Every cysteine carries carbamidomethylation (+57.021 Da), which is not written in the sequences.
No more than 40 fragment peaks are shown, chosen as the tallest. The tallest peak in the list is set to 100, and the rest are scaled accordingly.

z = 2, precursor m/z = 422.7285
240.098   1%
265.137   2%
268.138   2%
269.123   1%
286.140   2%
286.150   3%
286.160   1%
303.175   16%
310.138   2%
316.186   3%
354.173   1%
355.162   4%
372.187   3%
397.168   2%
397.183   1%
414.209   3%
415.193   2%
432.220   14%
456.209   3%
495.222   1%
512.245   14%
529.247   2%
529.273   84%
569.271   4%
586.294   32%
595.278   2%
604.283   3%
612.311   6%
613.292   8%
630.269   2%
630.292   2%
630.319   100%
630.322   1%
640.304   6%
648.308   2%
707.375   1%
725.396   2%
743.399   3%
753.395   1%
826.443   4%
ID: TITPEQR
Confidence in the match: 0.95
Chemical formula: C35H61N11O13
Backbone bonds with an ion: 5 of 6
From protein: Organic solvent resistance transport system Ttg2D protein (CCNA_03807, A0A0H3CD94)
Protein's organism: Caulobacter vibrioides
What each peak is: y4²⁺ = 265.137, y2-NH3 = 286.150, y2 = 303.175, b3 = 316.186, internal PEQ = 355.162, precursor-NH3²⁺ = 414.209, y3-NH3 = 415.193, y3 = 432.220, internal TPEQ = 456.209, y4-NH3 = 512.245, y4 = 529.273, y5-H2O = 612.311, y5-NH3 = 613.292, y5 = 630.319, y6-H2O = 725.396, y6 = 743.399

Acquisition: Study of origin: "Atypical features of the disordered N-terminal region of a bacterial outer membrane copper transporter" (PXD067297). Species sampled: Caulobacter vibrioides NA1000. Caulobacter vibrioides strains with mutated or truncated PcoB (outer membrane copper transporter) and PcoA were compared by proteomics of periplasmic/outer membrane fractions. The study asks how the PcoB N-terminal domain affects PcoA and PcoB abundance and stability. Experimental condition: strain: NA1000; medium: PYE. Digestion: trypsin. Mass spectrometer used: timsTOF Pro.